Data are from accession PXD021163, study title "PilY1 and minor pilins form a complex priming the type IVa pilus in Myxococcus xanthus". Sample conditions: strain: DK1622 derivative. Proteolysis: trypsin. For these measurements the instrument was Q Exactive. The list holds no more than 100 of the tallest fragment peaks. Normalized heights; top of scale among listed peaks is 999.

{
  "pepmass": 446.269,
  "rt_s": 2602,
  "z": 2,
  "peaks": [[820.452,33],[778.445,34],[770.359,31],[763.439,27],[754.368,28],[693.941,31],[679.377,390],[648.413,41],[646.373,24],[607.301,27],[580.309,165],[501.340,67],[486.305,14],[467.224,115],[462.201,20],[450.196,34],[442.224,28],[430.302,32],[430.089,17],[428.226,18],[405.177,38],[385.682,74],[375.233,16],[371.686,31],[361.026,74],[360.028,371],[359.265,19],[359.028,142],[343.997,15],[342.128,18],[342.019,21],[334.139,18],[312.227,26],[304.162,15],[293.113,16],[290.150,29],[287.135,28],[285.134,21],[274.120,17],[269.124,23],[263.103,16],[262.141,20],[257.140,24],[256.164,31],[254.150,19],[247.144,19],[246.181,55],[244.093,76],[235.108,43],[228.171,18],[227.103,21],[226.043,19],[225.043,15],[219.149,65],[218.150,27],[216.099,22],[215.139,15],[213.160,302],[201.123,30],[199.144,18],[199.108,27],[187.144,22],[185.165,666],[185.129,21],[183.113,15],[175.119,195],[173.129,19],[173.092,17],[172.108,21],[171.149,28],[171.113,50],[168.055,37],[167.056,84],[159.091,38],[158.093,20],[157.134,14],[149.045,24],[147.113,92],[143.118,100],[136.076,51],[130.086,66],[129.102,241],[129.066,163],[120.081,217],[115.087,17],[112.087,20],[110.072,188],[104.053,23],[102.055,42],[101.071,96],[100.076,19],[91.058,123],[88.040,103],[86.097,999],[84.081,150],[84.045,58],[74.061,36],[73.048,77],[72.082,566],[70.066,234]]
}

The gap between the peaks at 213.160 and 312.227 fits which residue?
Delta = 99.067; match: valine (V) (residue mass 99.068).

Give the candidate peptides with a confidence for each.
LVVLYER
Match probability: 99%

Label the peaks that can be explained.
86.097 immonium L/I; 185.165 a2; 72.082 immonium V; 679.377 y5; 213.160 b2; 175.119 y1; 580.309 y4; 467.224 y3; 84.045 immonium E-H2O; 136.076 immonium Y; 102.055 immonium E; 778.445 y6; 450.196 y3-NH3; 171.149 VV-CO internal; 287.135 y2-NH3; 312.227 b3; 112.087 immonium R-NH3; 158.093 y1-NH3; 199.144 VV internal; 293.113 YE internal; 304.162 y2
Probable second peptide in the scan: AGDFAAIVK [z=2] - 129.066 b2; 147.113 y1; 244.093 b3; 246.181 y2; 359.265 y3; 430.302 y4; 462.201 b5; 501.340 y5; 648.413 y6; 763.439 y7; 820.452 y8